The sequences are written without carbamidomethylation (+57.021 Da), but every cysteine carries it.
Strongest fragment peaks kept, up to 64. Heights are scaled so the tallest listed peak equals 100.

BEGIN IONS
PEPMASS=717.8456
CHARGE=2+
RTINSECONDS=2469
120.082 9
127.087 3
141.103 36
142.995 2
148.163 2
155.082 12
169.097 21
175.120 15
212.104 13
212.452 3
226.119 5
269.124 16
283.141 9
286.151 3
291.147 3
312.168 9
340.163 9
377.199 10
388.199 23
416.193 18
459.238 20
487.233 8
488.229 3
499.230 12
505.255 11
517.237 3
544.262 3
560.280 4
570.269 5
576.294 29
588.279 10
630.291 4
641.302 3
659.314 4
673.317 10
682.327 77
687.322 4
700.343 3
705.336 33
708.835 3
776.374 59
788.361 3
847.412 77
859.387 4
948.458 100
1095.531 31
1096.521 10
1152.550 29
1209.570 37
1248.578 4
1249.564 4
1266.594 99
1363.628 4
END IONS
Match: APGGGFTAAEAQAMR (prob. 99%)
Molecular formula: C60H95N19O20S
Share of listed intensity explained: 91%
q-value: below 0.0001
Protein match: Uncharacterized protein (BruAb1_1277, Q57CM0)
Residues: 110-124
Observed mass: 1433.677 Da
Fragment matches:
ion	m/z
Imm-F	120.082
internal-PG-CO	127.087
a2	141.103
internal-PG	155.082
b2	169.097
y1	175.120
internal-PGG	212.104
b3	226.119
internal-PGGG	269.124
b4	283.141
a5	312.168
b5	340.163
y3	377.199
internal-PGGGF	416.193
a6	459.238
b6	487.233
y4-NH3	488.229
y4	505.255
a7	560.280
b7-H2O	570.269
y5	576.294
b7	588.279
b8-H2O	641.302
b8	659.314
y14-H2O^2+	673.317
y14^2+	682.327
y6-H2O	687.322
y6	705.336
precursor-H2O^2+	708.835
y7	776.374
y8	847.412
y9	948.458
y10	1095.531
y11	1152.550
y12	1209.570
y13-H2O	1248.578
y13-NH3	1249.564
y13	1266.594

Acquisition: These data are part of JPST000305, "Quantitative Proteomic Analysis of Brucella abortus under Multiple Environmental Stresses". organism=Brucella abortus. Sample conditions: strain: 104-M; material: cells. Protease: trypsin. Acquisition instrument: Q Exactive.